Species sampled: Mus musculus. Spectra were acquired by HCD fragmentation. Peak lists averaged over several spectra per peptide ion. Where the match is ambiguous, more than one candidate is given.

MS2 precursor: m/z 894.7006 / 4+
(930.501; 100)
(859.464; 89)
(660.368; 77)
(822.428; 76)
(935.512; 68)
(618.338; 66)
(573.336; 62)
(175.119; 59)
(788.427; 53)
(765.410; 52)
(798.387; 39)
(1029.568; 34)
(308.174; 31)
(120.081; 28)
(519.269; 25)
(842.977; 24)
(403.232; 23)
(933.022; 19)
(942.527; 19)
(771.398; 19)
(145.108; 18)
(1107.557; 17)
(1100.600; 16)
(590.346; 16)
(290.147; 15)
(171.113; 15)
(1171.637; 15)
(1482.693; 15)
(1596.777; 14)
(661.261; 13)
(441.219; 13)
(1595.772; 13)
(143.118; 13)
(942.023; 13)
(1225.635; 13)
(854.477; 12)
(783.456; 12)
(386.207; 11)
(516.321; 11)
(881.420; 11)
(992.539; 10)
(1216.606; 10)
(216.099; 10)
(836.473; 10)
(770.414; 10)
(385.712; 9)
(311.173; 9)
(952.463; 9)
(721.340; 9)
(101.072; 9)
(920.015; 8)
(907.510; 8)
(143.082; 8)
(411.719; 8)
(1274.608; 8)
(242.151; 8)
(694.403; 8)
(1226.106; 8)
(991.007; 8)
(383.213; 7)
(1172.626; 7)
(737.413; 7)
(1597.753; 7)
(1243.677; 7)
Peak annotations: 175.119: y1 +R | 290.147: y2 +D | 403.232: y3 +L | 516.321: y4 +I | 573.336: y5 +G | 660.368: y6 +S | 788.427: y7 +Q | 859.464: y8 +A | 930.501: y9 +A | 1029.568: y10 +V | 1100.600: y11 +A | 1171.637: y12 +A | 991.007: y18(2+) | 770.414: y21(3+) +TNL | 308.174: b1 +[iTRAQ4plex]-Y | 519.269: b3 +PN | 618.338: b4 +V | 765.410: b5 +F | 822.428: b6 +G | 935.512: b7 +I | 992.539: b8 +G | 1107.557: b9 +D | 1482.693: b12 +C[Carbamidomethyl]TN | 1595.772: b13 +L | 386.207: y3-NH3 | 771.398: y7-NH3 | 385.712: y7-H2O(2+) | 842.977: y16-H3PO4(2+) | 942.023: y18-H3PO4(2+) | 1226.106: y22-H2O(2+) | 590.346: a4 | 737.413: a5 | 907.510: a7 | 143.082: int AA | 143.118: int GI-CO | 171.113: int GI | 216.099: int TN | 242.151: int AAV | 311.173: int PNV | 101.072: imm. Q | 120.081: imm. F | 145.108: intact tag | 942.527: y18-H3PO4(2+) iso1 | 1172.626: y12 iso1 | 1596.777: b13 iso1
Possible sequences:
  [iTRAQ4plex]-YPNVFGIGDC[Carbamidomethyl]TNLPTS[Phospho]K[iTRAQ4plex]TAAAVAAQSGILDR (50%)
  [iTRAQ4plex]-YPNVFGIGDC[Carbamidomethyl]TNLPTSK[iTRAQ4plex]T[Phospho]AAAVAAQSGILDR (45%)
Positional isomers that this scan does not fully resolve.
Source protein: Sulfide:quinone oxidoreductase, mitochondrial (Sqor, Q9R112)
Organism: Mus musculus